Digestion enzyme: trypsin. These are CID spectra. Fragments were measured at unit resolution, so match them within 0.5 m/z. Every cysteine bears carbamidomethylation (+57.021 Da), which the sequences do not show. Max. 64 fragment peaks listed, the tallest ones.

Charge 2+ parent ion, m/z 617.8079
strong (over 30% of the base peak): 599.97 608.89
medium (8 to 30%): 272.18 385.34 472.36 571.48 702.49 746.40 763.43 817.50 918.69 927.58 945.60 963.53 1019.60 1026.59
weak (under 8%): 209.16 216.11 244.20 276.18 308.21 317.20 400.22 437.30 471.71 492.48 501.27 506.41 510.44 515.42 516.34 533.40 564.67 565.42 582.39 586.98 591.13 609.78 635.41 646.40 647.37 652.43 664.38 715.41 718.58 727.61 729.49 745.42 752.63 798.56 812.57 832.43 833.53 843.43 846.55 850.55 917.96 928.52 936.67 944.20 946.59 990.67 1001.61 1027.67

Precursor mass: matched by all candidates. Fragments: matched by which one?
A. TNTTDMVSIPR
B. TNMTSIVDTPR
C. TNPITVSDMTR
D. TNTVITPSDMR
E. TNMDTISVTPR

TNTTDMVSIPR, option A. The counts of b and y ions that match are 16 for A, 6 for B, 5 for C, 6 for D and 7 for E.

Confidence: 99%
Fragment matches: 608.89: precursor-H2O²⁺; 472.36: y4; 272.18: y2; 1019.60: y9; 571.48: y5; 945.60: b9-H2O; 918.69: y8; 746.40: b7-NH3; 817.50: y7; 763.43: b7; 963.53: b9; 385.34: y3; 702.49: y6; 745.42: b7-H2O; 850.55: b8; 533.40: b5; 516.34: b5-NH3; 664.38: b6; 833.53: b8-NH3; 216.11: b2; 832.43: b8-H2O; 1001.61: y9-H2O; 646.40: b6-H2O; 515.42: b5-H2O; 400.22: b4-H2O; 317.20: b3